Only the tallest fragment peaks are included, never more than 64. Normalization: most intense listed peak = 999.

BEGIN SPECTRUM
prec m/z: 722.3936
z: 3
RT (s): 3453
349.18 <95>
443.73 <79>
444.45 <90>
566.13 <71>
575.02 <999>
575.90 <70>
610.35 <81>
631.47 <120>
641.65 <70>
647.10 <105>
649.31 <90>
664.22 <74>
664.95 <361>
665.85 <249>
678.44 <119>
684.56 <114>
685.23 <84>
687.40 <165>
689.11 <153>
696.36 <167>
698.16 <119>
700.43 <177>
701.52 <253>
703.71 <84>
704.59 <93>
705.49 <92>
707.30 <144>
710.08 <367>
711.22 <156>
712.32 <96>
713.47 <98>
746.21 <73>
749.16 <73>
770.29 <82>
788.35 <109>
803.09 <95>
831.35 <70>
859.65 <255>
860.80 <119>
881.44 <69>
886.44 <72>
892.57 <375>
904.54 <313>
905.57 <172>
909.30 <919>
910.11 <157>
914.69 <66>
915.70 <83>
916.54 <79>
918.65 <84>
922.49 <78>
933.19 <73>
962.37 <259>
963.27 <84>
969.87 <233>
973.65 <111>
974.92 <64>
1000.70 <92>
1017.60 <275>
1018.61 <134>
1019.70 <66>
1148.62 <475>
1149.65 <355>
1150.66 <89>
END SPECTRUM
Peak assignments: 922.49 y8 | 1148.62 y10 +PE | 575.02 y10 2+ | 631.47 y11 2+ +I | 710.08 y13 2+ +SA | 803.09 y15 2+ +NA | 859.65 y16 2+ +L | 909.30 y17 2+ +V | 349.18 b2 +YK(+57.02) | 904.54 b8 | 1017.60 b9 +I | 788.35 b14 2+ | 886.44 b8-H2O | 905.57 b8 isotope | 1018.61 b9 isotope | 1149.65 y10 isotope
Likeliest peptide: YK(+57.02)VLNASAIPEGQFIDSKK, doubtful; or (+57.02)-YKVLNASAIPEGQFIDSKK, doubtful
Localization is not certain.

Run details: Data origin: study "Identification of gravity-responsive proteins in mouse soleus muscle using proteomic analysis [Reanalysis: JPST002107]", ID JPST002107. Sample organism: Mus musculus. The proteins had been digested by trypsin. Tandem mass spectra were obtained on LTQ Orbitrap Elite by means of CID fragmentation. Low-resolution MS/MS; allow 0.5 m/z on fragment masses.